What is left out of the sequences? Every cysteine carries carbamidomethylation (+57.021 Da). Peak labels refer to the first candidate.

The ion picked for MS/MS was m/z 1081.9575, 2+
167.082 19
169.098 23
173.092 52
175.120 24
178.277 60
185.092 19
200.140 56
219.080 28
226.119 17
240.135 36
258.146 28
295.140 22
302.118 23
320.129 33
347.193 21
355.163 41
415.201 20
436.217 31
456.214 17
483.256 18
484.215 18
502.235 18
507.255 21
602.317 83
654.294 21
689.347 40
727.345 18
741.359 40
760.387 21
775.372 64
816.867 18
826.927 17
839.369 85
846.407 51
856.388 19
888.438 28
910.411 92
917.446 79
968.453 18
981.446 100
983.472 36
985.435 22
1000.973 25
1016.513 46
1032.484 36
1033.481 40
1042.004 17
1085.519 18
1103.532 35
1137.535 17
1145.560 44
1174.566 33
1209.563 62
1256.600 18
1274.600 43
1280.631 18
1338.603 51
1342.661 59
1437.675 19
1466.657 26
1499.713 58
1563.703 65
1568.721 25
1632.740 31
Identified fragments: {"981.446": "y10", "910.411": "y9", "839.369": "y8", "917.446": "y10-CH4SO", "1563.703": "y15", "775.372": "y8-CH4SO", "1209.563": "y12", "1499.713": "y15-CH4SO", "1338.603": "y13", "846.407": "y9-CH4SO", "1016.513": "y11-CH4SO", "1145.560": "y12-CH4SO", "1274.600": "y13-CH4SO", "355.163": "internal PQE", "320.129": "b3", "1632.740": "y16-H3PO4", "436.217": "y4", "219.080": "b2", "1466.657": "y14", "175.120": "y1", "302.118": "b3-H2O", "985.435": "b9-H3PO4", "654.294": "y6", "507.255": "y5", "415.201": "b4-H2O", "856.388": "b8-H3PO4", "727.345": "b7-H3PO4", "502.235": "b5-H3PO4", "816.867": "y16-H3PO4²⁺"}
Candidates:
  AM(+15.99)TLS(+79.97)PQEEVAAGQM(+15.99)ASSSR - 99%
PTMs: oxidation on M2, phosphorylation on S5 and oxidation on M15
Precursor error: -0.8 ppm
Observed mass: 2161.900 Da
Order not fixed by the main ion series: A1-M2, L4-S5, E9-V10, G13-Q14

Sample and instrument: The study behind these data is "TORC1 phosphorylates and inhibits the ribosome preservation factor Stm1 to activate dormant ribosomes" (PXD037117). Species in the dataset: Saccharomyces cerevisiae and Homo sapiens. The sample: extract: phosphopeptides (Fe(III)-IMAC enrichment). Acquisition instrument: Orbitrap Fusion Lumos.